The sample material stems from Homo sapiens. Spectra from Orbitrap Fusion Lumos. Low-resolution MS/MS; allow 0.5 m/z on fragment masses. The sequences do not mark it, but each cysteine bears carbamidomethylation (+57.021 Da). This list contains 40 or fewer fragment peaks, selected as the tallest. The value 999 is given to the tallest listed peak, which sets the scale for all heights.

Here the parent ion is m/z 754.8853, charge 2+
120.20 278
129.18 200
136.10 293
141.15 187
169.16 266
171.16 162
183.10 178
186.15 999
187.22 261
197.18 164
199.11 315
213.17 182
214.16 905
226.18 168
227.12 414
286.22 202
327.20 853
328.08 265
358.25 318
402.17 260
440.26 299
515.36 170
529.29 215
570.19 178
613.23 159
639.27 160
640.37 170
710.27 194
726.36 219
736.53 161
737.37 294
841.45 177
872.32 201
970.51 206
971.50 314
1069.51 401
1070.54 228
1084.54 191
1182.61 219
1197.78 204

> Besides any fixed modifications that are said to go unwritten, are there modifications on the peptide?
Yes, the following: phosphorylation on T11.

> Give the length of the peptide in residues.
It contains 13 residues.

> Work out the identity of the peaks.
129.18 y1-H2O | 186.15 a2 | 197.18 b2-NH3 | 214.16 b2 | 327.20 b3 | 402.17 y4-H3PO4 | 440.26 b4 | 515.36 y5-H3PO4 | 613.23 y5 | 726.36 y6 | 841.45 y7 | 872.32 y8-H3PO4 | 970.51 y8 | 971.50 y9-H3PO4 | 1069.51 y9 | 1070.54 y9 iso1 | 1084.54 y10-H3PO4 | 1182.61 y10 | 1197.78 y11-H3PO4

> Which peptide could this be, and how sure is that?
NVLIVEDIIDT(ph)GK (99%)

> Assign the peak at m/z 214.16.
The peak at m/z 214.16 is b2: the first 2 residues (NV), charge 1+.

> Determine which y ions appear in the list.
y5, y6, y7, y8, y9 and y10.

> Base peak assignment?
At m/z 186.15 the ion is a2, which denotes the first 2 residues (NV), charge 1+, minus CO.

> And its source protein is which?
Hypoxanthine-guanine phosphoribosyltransferase (HPRT1, P00492), residues 129 to 141.